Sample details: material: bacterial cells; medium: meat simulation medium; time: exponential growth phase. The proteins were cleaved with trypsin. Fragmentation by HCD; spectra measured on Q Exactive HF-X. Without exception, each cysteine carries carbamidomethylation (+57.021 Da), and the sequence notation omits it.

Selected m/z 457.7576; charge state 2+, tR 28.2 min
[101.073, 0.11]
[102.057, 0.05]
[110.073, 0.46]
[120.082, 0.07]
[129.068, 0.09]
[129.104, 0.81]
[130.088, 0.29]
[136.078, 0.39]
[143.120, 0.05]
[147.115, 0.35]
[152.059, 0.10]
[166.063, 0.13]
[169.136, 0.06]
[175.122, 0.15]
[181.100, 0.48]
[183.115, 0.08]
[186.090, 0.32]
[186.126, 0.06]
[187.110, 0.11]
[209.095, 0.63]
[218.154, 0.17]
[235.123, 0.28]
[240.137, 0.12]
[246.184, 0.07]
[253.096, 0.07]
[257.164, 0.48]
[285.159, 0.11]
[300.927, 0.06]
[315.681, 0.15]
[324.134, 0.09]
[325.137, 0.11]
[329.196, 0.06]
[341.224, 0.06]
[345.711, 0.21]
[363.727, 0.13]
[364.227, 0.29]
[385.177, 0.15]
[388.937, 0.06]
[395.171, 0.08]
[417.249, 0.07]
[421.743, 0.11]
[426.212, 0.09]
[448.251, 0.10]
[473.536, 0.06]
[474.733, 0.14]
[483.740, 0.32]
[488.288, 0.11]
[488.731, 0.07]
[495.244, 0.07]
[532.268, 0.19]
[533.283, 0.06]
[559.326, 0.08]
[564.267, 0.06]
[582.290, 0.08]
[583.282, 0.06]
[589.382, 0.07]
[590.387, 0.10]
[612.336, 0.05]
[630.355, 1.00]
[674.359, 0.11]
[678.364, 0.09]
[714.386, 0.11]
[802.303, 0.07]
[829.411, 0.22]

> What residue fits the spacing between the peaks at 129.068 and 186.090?
Gap: 57.022 | Match: glycine (G) | Residue mass: 57.021

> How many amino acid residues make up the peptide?
The peptide is 10 residues long.

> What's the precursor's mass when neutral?
Subtract 1.00728 from the m/z and multiply the result by 2: 913.501 Da.

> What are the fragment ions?
101.073 = a(2), 102.057 = imm. E, 129.068 = b(2), 129.104 = y(1)-H2O, 130.088 = y(1)-NH3, 147.115 = y(1), 186.090 = b(3), 246.184 = y(2), 257.164 = a(4), 285.159 = b(4), 315.681 = y(6)^2, 385.177 = internal PTGE, 630.355 = y(6)

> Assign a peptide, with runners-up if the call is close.
1. AGGVPTGEVK (prob. 99%)

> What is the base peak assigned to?
The annotation at m/z 630.355 is y(6), which stands for the last 6 residues (PTGEVK), charge 1+.

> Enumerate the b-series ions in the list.
b2, b3 and b4.

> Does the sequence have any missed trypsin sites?
Zero.